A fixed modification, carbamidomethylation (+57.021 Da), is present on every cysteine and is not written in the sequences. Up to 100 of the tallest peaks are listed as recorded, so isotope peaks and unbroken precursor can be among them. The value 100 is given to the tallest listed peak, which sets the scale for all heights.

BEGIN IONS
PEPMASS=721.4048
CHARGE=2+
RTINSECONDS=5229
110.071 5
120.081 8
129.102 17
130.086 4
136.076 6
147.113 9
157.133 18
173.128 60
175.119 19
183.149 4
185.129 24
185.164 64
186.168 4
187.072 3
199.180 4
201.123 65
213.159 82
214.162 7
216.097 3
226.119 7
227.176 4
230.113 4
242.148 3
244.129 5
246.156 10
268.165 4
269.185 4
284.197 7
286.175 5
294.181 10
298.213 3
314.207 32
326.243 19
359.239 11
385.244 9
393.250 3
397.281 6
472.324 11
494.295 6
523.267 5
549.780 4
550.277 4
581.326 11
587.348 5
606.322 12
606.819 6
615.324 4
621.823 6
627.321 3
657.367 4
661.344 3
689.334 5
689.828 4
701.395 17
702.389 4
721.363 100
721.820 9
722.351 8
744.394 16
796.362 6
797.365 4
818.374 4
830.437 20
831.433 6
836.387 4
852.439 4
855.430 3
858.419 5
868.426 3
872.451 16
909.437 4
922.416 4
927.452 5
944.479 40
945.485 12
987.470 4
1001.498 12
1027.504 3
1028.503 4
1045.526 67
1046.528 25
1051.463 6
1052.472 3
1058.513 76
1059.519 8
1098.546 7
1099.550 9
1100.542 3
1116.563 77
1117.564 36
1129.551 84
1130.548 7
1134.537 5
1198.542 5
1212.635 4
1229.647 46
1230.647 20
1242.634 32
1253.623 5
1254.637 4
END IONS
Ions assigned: y1 +R 175.12 | y2 +A 246.16 | y3 +L 359.24 | y4 +I 472.32 | y5 +D 587.35 | y6 +N 701.40 | y7 +E 830.44 | y8 +N 944.48 | y9 +T 1045.53 | y9++ 523.27 | y10 +A 1116.56 | y11 +I 1229.65 | y11++ 615.32 | b2 +LV 213.16 | b3 +I 326.24 | b4 +A 397.28 | y8-NH3 927.45 | y9-NH3 1028.50 | y10-H2O 1098.55 | y10-H2O++ 549.78 | y11-H2O++ 606.32 | a2 185.16 | int. IA-CO 157.13 | int. IA 185.13 | int. IL-CO 199.18 | int. TN 216.10 | int. IL 227.18 | int. IAT-H2O 268.17 | int. VIA 284.20 | int. IAT 286.18 | int. ILA 298.21 | a2 isotope 186.17 | b2 isotope 214.16 | y10-H2O++ isotope 550.28 | y11-H2O++ isotope 606.82 | y7 isotope 831.43 | y8 isotope 945.49 | y9 isotope 1046.53 | y10-H2O isotope 1099.55 | y10 isotope 1117.56 | y11 isotope 1230.65
Hits:
* LVIATNENDILAR, probability 99%
PTMs: none | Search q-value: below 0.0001 | Order not fixed by the main ion series: L1-V2
Further peaks fit a co-eluting peptide: SIIAGEQYSTVFK, charge 2, m/z 721.87; its peaks: y1 147.11 | b2 201.12 | y2 294.18 | b3 314.21 | b4 385.24 | y3 393.25 | y4 494.30 | y5 581.33 | y6 744.39 | y7 872.45 | y8 1001.50 | y9 1058.51 | y10 1129.55 | y11 1242.63

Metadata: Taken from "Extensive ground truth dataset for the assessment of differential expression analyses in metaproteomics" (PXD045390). Protease: trypsin. Data were collected with HCD fragmentation on Orbitrap Exploris 480.